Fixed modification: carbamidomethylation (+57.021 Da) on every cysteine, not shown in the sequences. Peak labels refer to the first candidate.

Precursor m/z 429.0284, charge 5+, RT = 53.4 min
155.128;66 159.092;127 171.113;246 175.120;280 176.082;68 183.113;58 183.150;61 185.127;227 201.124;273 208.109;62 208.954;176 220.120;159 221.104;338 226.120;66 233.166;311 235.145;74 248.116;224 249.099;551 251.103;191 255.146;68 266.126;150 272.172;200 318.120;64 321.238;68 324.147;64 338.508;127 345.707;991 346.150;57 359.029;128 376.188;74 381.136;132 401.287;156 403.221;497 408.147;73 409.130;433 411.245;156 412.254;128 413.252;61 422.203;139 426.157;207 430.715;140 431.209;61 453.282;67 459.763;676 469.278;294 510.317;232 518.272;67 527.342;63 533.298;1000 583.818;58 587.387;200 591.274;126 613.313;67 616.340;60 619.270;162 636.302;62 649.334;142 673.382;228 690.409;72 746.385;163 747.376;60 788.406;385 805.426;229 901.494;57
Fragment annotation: 175.120 y(1)+; 248.116 b(2)-H2O+; 249.099 b(2)-NH3+; 255.146 y(2)-NH3+; 266.126 b(2)+; 272.172 y(2)+; 345.707 y(5)++; 376.188 internal-FLD; 403.221 y(6)++; 408.147 b(3)-H2O+; 409.130 b(3)-NH3+; 411.245 y(3)-NH3+; 426.157 b(3)+; 430.715 b(7)-H2O++; 431.209 b(7)-NH3++; 453.282 internal-PLKN; 459.763 y(7)++; 510.317 y(4)-NH3+; 527.342 y(4)+; 533.298 y(8)++; 583.818 y(9)++; 619.270 b(5)-NH3+; 673.382 y(5)-NH3+; 690.409 y(5)+; 746.385 b(6)-H2O+; 788.406 y(6)-NH3+; 901.494 y(7)-NH3+
What it could be:
  QHCPLKNPTFLDYVRPR (99%)
Modifications: only the fixed ones
Formula: C96H149N29O25S
Theoretical neutral mass: 2140.1000 Da
Share of listed intensity explained: 60%
From protein: Sterol O-acyltransferase 1 (SOAT1, P35610)
Species: Homo sapiens
Measured neutral mass: 2140.106 Da

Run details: The sample derives from Homo sapiens. The sample: material: cultured colon cancer cells; method: Q Exactive LC-MS/MS. The proteins underwent trypsin digestion. Fragmentation | HCD.